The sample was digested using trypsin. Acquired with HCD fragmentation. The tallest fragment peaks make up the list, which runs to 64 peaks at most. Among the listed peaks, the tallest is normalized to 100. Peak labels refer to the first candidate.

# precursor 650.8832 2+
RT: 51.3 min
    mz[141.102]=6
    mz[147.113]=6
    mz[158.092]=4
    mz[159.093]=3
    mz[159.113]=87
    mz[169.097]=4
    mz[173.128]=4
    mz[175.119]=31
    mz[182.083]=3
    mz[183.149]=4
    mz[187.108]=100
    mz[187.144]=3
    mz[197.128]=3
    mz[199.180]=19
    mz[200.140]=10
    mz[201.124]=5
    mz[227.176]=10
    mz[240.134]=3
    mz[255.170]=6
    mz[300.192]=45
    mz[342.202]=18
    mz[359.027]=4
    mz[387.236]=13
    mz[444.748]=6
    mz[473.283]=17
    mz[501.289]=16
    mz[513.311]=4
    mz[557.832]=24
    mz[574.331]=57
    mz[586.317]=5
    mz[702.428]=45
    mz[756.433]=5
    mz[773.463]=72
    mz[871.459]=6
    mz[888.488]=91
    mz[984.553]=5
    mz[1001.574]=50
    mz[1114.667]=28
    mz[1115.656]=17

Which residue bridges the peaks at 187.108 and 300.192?
A gap of 113.084 fits leucine or isoleucine (L/I), residue mass 113.084.

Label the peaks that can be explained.
175.119,y1
473.283,y4
574.331,y5
702.428,y6
773.463,y7
387.236,y7(2+)
888.488,y8
444.748,y8(2+)
1001.574,y9
501.289,y9(2+)
1114.667,y10
557.832,y10(2+)
187.108,b2
300.192,b3
158.092,y1-17
756.433,y7-17
871.459,y8-17
984.553,y9-17
169.097,b2-18
159.113,a2
199.180,internal LL-28
200.140,internal AK
227.176,internal LL
342.202,internal LLD

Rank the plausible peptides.
SVLLDAKTGQLR - near certain, 99%

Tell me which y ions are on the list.
y1, y4, y5, y6, y7, y8, y9 and y10.

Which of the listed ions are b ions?
b2 and b3.

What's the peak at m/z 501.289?
At m/z 501.289 the ion is y9(2+), which denotes the last 9 residues (LDAKTGQLR), charge 2+.

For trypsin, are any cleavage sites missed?
1, C-terminal to K7.